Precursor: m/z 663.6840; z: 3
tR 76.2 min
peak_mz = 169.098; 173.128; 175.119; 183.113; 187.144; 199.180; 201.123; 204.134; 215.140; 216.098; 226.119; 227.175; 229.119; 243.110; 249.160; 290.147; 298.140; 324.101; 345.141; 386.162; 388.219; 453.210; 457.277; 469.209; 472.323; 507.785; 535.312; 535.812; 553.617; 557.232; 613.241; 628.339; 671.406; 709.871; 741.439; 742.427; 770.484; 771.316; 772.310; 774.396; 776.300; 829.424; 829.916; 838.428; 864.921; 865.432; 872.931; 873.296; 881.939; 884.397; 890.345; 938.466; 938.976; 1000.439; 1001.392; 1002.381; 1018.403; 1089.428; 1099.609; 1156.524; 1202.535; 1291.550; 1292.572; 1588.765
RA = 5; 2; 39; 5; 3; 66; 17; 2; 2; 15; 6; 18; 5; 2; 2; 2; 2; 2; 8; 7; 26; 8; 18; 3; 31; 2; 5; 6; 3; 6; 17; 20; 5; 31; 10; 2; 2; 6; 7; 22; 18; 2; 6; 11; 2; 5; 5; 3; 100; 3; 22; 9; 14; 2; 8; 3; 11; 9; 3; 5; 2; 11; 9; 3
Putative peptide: IISQEYGEATRPGDIAIR
Confidence: very high, 99%
Molecular formula: C86H141N25O29
Precursor mass error: -1.3 ppm
Explained intensity: 59%
Backbone bonds with an ion: 8 of 17
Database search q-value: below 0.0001
Protein: Transcriptional regulator, LysR family (SPO0454, Q5LW88)
Residues: 126-143
Organism: Ruegeria pomeroyi
Residues whose order the peaks leave open: G7-E8, A9-D14, I15-I17
Matched peaks:
* 881.939 = y16++
* 199.180 = a2+
* 175.119 = y1+
* 472.323 = y4+
* 709.871 = y13++
* 774.396 = y14++
* 628.339 = y12++
* 227.175 = b2+
* 201.123 = internal IS
* 216.098 = internal SQ
* 838.428 = y15++
* 345.141 = internal SQE
* 829.916 = y15-NH3++
* 535.812 = y10++ iso1
* 872.931 = y16-H2O++
* 535.312 = y10++
* 183.113 = internal IS-H2O
* 229.119 = internal DI
* 829.424 = y15-H2O++
* 173.128 = internal IS-CO

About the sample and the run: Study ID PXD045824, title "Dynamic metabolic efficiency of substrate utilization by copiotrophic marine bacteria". Organisms in this study: Alteromonas macleodii and Ruegeria pomeroyi DSS-3. Sample details: strain: DSS-3; material: cells; medium: acetate. Enzymatic digestion was performed using trypsin. Acquired on Orbitrap Fusion.